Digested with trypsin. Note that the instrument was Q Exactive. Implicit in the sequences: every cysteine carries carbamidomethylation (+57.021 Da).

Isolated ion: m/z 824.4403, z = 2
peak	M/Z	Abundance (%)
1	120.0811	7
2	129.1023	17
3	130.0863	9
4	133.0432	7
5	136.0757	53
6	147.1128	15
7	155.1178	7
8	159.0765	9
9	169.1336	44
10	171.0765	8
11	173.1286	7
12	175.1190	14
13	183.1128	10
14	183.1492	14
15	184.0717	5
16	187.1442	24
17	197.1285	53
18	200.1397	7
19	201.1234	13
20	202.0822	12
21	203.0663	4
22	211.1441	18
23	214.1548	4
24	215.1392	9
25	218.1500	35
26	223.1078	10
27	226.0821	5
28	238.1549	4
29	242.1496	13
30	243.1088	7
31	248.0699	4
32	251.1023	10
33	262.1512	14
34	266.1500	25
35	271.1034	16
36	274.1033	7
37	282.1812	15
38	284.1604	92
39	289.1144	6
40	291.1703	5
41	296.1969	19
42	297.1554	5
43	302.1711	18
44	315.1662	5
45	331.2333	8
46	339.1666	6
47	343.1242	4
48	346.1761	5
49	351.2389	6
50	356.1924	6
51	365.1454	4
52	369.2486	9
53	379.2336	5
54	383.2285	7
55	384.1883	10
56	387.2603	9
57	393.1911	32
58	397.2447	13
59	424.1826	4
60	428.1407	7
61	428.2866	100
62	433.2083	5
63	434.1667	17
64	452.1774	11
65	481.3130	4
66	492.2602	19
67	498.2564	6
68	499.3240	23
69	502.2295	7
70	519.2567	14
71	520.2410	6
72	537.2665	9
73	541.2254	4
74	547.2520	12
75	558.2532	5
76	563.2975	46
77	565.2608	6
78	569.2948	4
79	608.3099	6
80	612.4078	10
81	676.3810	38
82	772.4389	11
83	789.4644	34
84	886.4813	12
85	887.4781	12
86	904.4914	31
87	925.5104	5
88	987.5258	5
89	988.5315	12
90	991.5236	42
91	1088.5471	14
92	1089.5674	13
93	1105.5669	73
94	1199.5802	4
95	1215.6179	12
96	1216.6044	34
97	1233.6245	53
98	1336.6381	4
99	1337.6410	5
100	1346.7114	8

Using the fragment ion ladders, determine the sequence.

From precursor m/z 824.4403 and charge 2+, the neutral mass comes to 1646.866 Da.

The y-ion series, read from the C-terminus, with a start of 19.018 (water plus a proton):
y1 175.1190: +156.1012 = R
y2 262.1512: +87.0322 = S
y3 393.1911: +131.0399 = M
y4 492.2602: +99.0691 = V
y5 563.2975: +71.0373 = A
y6 676.3810: +113.0835 = L/I
y7 789.4644: +113.0834 = L/I
y8 904.4914: +115.0270 = D
y9 991.5236: +87.0322 = S
y10 1105.5669: +114.0433 = N
y11 1233.6245: +128.0576 = Q
y12 1346.7114: +113.0869 = L/I
From the final y ion to the full peptide (MH+): 301.16 = a gap, not read here

b series from the N-terminal end, starting value H+ (1.007):
b2 201.1234: +200.1161 = a mass that would fit L/I + S, or T + V
b3 302.1711: +101.0477 = T

Result: [gap 200.1161]TLQNSDLLAVMSR, incomplete where a mass is shown. I and L are not distinguished.

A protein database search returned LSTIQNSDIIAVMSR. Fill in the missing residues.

200.1161: LS, 200.116 by calculation
Its calculated mass is 1646.866 Da, and the precursor gives 1646.866.

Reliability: very strong
Fragment ions: a2 at 173.1286, y1 at 175.1190, b2-H2O at 183.1128, NS-H2O internal at 184.0717, TI-CO internal at 187.1442, TI-H2O internal at 197.1285, b2 at 201.1234, NS internal at 202.0822, SD internal at 203.0663, IQ-CO internal at 214.1548, TI internal at 215.1392, IQ internal at 242.1496, QN internal at 243.1088, y2 at 262.1512, b3-H2O at 284.1604, b3 at 302.1711, IQN internal at 356.1924, y3 at 393.1911, b4-H2O at 397.2447, y4 at 492.2602, y5 at 563.2975, y11-H2O^2 at 608.3099, y6 at 676.3810, y7-NH3 at 772.4389, y7 at 789.4644, y8-H2O at 886.4813, y8-H2O iso1 at 887.4781, y8 at 904.4914, y9 at 991.5236, y10-NH3 at 1088.5471, y10 at 1105.5669, y11-H2O at 1215.6179, y11-NH3 at 1216.6044, y11 at 1233.6245, y12 at 1346.7114